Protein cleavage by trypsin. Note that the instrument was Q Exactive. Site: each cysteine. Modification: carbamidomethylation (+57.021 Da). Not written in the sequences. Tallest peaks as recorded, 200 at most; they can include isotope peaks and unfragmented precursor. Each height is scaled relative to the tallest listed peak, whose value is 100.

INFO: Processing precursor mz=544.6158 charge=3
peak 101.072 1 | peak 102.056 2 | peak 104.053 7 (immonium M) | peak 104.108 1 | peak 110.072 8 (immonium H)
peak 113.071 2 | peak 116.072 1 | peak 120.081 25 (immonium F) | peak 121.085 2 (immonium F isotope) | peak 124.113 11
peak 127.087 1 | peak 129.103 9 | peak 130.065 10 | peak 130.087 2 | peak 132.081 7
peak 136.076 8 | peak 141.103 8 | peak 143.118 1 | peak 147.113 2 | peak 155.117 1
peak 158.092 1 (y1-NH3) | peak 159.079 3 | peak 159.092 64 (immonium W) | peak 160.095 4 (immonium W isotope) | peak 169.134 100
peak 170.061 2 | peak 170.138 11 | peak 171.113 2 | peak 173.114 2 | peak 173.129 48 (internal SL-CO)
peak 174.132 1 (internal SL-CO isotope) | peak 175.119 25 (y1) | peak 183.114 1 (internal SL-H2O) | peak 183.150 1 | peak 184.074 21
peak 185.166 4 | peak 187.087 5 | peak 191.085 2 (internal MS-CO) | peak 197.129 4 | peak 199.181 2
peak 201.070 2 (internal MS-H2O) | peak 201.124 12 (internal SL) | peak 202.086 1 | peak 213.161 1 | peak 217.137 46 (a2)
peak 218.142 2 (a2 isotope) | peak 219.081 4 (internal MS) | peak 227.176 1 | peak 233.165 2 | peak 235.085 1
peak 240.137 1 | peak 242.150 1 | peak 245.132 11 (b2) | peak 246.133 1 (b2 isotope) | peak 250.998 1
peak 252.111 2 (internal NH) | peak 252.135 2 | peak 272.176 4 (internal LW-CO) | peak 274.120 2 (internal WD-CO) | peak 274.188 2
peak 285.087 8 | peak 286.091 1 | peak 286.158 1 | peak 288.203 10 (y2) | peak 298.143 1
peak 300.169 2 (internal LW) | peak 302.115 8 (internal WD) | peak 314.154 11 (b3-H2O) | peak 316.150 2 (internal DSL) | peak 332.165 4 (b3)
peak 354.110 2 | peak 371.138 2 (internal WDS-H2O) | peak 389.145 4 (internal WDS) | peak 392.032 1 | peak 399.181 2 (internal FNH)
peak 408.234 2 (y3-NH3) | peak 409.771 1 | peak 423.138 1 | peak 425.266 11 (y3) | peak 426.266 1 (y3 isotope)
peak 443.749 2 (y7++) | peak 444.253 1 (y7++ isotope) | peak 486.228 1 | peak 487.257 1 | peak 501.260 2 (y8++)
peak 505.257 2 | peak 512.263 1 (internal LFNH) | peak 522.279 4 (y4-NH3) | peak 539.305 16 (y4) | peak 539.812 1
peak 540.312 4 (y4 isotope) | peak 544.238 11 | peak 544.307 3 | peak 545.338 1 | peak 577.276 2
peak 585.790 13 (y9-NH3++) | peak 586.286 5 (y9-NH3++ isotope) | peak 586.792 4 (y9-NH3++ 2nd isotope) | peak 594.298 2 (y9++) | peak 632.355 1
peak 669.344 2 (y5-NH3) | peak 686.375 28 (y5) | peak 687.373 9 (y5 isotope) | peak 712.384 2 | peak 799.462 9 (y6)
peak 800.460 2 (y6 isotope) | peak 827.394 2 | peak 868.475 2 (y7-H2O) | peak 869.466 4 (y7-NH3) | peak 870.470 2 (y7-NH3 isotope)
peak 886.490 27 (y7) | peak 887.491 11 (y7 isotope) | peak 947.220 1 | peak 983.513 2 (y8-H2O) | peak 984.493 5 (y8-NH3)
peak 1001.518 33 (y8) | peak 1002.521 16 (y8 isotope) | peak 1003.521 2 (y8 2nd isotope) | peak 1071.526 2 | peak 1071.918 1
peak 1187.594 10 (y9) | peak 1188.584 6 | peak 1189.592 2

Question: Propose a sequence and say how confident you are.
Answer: LMSLWDSLFNHLR (99%)